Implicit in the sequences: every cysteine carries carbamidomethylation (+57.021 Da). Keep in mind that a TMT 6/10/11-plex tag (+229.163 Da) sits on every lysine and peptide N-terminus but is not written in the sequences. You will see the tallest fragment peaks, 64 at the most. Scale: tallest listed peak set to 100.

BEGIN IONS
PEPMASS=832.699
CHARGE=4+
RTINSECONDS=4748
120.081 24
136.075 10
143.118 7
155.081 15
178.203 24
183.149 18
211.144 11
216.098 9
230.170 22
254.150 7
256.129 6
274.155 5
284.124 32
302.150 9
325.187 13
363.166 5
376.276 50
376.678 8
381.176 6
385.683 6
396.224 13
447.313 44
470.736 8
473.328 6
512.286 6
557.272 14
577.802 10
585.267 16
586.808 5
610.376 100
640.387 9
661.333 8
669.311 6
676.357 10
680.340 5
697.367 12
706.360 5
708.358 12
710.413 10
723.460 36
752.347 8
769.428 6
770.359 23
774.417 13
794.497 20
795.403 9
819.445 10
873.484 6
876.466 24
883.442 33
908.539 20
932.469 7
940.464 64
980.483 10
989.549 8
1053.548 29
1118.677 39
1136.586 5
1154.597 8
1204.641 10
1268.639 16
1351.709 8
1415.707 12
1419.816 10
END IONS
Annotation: y1 +K = 376.28 | y2 +A = 447.31 | y3 +Y = 610.38 | y4 +I = 723.46 | y5 +A = 794.50 | y6 +N = 908.54 | y8 +PL = 1118.68 | y11 +PGF = 1419.82 | y11(2+) = 710.41 | b3 +EM[+15.9949]Y = 669.31 | b4 +T = 770.36 | b5 +L = 883.44 | b6 +G = 940.46 | b7 +I = 1053.55 | b8 +T = 1154.60 | b9 +N = 1268.64 | b10 +F = 1415.71 | b4-CH4SO = 706.36 | b4-H2O = 752.35 | b5-CH4SO = 819.45 | b6-CH4SO = 876.47 | b7-CH4SO = 989.55 | b8-H2O = 1136.59 | b9-CH4SO = 1204.64 | b10-CH4SO = 1351.71 | int(PG) = 155.08 | int(PI-CO) = 183.15 | int(PI) = 211.14 | int(TN) = 216.10 | int(PGE) = 284.12 | int(PGF) = 302.15 | int(PLN) = 325.19 | int(TNF) = 363.17 | int(PGEP) = 381.18 | int(PLNA) = 396.22 | int(PGFPL) = 512.29 | int(PGEPGF) = 585.27 | Imm-F = 120.08 | Imm-Y = 136.08 | tag ion = 230.17
Candidate: EM[+15.9949]YTLGITNFPIPGEPGFPLNAIYAK [high]
Modified residues: oxidation on M2; Source protein: Actin-related protein 2/3 complex subunit 3 (Arpc3, Q9JM76); Residues: 94-119; Observed mass: 3326.767 Da

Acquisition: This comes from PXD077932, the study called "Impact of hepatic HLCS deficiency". Biological source: Mus musculus. The sample: run type: fraction series; material: liver; genotype: Hlcs floxed; time: 24 h fasted; tmt mix: eGFP-injected control and iCre-injected Hlcs liver knockout; fraction: 11. Proteolysis was carried out with trypsin. Mass spectrometer: Orbitrap Fusion Lumos. Fragmentation method: HCD.